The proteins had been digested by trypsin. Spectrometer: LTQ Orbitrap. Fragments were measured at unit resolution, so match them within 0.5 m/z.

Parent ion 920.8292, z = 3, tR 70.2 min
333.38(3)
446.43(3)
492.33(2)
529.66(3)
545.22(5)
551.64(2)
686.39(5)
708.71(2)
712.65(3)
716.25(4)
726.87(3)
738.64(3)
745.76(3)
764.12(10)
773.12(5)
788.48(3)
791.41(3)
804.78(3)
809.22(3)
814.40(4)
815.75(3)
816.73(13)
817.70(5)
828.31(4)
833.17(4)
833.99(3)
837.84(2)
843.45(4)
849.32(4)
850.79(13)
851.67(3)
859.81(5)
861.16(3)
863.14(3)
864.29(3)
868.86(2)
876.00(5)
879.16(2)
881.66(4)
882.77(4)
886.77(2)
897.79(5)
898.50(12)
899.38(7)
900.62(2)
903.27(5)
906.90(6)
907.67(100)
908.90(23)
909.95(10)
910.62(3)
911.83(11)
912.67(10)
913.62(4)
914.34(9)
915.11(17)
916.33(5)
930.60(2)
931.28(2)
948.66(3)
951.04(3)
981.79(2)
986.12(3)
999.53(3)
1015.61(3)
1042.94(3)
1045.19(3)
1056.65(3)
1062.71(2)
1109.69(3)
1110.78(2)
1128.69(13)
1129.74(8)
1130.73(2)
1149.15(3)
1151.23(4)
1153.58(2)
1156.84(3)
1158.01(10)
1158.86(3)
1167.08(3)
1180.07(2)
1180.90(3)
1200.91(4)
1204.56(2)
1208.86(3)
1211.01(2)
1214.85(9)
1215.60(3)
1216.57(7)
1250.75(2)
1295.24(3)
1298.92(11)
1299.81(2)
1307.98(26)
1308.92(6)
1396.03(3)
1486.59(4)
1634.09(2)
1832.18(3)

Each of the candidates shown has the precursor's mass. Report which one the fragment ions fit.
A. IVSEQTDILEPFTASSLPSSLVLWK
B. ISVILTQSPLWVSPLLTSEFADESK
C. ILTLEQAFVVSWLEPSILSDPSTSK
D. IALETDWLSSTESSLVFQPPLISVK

Answer: A

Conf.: high
Labelled peaks:
- 545.22: y4+
- 764.12: b14-H2O++
- 816.73: b15++ or y15++
- 850.79: b16-H2O++
- 881.66: y16++
- 907.67: b17-H2O++
- 915.11: prec-H2O+++
- 999.53: b9+
- 1128.69: b10+
- 1214.85: b23++
- 1216.57: y11+
- 1298.92: b24-H2O++
- 1307.98: b24++